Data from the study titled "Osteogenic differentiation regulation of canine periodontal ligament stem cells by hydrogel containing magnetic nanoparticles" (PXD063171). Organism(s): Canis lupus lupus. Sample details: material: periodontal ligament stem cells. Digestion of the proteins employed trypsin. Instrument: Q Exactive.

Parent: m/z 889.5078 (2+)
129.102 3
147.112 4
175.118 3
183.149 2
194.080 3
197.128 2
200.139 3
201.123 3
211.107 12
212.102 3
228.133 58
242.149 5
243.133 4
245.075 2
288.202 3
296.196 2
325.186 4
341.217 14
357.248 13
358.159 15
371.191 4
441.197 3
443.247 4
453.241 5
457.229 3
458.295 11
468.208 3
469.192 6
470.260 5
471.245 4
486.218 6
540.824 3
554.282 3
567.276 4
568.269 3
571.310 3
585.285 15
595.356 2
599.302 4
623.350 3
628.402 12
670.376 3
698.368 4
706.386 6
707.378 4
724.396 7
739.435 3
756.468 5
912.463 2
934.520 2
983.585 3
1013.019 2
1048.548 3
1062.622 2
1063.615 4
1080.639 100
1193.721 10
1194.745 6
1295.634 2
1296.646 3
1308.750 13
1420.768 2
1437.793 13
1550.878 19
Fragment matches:
y1-H2O: 129.102
y1: 147.112
a2: 200.139
b2-NH3: 211.107
int(PN): 212.102
b2: 228.133
int(QL): 242.149
int(LE): 243.133
int(ED): 245.075
int(IPN): 325.186
b3: 341.217
y3: 357.248
int(LED): 358.159
int(QLE): 371.191
int(PNLQ): 453.241
y4: 458.295
b4: 470.260
int(LEDI): 471.245
int(QLED): 486.218
y10(2+): 540.824
b5-H2O: 567.276
b5: 585.285
int(PNLQGL): 623.350
y6: 628.402
a6: 670.376
b6: 698.368
y7-NH3: 739.435
y9: 983.585
y10-H2O: 1062.622
y10-NH3: 1063.615
y10: 1080.639
y11: 1193.721
y12: 1308.750
y13-NH3: 1420.768
y13: 1437.793
y14: 1550.878
Hits: {"VQLEDIPNLQGLTPLK": "secure"}
Molecular formula: C80H136N20O25
Explained intensity: 80%
Order taken from the database: V1-Q2, N8-Q10, G11-L12, P14-L15